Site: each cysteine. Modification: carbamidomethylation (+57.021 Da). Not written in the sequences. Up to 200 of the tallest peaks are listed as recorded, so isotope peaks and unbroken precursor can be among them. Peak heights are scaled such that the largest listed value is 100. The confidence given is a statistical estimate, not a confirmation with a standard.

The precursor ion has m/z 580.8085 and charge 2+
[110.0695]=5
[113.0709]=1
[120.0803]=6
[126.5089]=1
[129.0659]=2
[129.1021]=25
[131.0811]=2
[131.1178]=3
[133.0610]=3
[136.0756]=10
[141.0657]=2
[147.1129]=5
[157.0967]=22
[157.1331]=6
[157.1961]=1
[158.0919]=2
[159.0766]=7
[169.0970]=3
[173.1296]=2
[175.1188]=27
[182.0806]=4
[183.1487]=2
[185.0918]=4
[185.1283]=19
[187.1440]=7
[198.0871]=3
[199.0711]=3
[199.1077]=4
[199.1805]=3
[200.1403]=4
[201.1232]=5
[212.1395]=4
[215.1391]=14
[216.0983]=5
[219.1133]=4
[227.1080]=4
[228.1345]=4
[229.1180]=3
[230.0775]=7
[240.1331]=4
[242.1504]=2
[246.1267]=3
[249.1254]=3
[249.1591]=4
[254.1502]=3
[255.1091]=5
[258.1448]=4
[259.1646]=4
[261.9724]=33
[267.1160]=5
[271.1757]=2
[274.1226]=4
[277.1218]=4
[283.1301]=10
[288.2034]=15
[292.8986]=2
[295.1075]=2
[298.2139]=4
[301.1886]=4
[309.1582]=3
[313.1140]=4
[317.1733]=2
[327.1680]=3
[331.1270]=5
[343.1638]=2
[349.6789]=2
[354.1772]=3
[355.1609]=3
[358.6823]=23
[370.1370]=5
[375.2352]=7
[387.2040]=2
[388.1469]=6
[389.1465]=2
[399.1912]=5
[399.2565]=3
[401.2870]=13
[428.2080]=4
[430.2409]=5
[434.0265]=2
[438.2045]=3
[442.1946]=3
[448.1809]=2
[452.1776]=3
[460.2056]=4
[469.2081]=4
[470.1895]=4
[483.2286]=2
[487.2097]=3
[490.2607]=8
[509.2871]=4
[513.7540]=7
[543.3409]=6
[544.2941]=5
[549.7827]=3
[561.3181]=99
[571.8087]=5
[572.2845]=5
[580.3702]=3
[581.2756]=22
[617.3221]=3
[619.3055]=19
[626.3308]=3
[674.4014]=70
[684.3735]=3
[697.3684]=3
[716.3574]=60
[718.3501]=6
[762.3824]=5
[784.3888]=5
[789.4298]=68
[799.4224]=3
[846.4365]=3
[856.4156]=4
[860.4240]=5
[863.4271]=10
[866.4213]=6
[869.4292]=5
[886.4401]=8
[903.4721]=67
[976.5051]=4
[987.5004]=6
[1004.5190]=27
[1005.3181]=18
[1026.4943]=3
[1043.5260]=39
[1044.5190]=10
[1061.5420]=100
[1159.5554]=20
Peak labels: 175.1188 y1, 288.2034 y2, 401.2870 y3, 561.3181 y4, 674.4014 y5, 789.4298 y6, 903.4721 y7, 1004.5190 y8, 1061.5420 y9, 157.0967 b2, 258.1448 b3, 487.2097 b5, 158.0919 y1-NH3, 271.1757 y2-NH3, 544.2941 y4-NH3, 886.4401 y7-NH3, 987.5004 y8-NH3, 1043.5260 y9-H2O, 240.1331 b3-H2O, 354.1772 b4-H2O, 355.1609 b4-NH3, 469.2081 b5-H2O, 470.1895 b5-NH3, 129.1021 a2, 571.8087 precursor-H2O++, 131.0811 internal-GT-CO, 141.0657 internal-GT-H2O, 159.0766 internal-GT, 198.0871 internal-TN-H2O, 201.1232 internal-DI-CO, 216.0983 internal-TN, 229.1180 internal-DI, 230.0775 internal-ND, 246.1267 internal-IC-CO, 274.1226 internal-IC, 313.1140 internal-TND-H2O, 331.1270 internal-TND, 343.1638 internal-NDI, 387.2040 internal-ICL, 388.1469 internal-GTND, 389.1465 internal-DIC
ID: VGTNDICLIR, near certain
Modified residues: only the fixed ones
Molecular formula: C48H85N15O16S
Share of listed intensity explained: 56%
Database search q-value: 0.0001
Protein match: Peptidase S1 domain-containing protein (g.5876, A0A1B6ER95)
Measured neutral mass: 1159.602 Da
Stretches of unproven order: none

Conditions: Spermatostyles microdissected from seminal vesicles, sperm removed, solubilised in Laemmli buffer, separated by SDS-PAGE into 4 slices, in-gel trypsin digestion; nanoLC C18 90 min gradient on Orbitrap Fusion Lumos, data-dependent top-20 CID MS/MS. Cleaved with trypsin. Spectrometer: Orbitrap Fusion Lumos.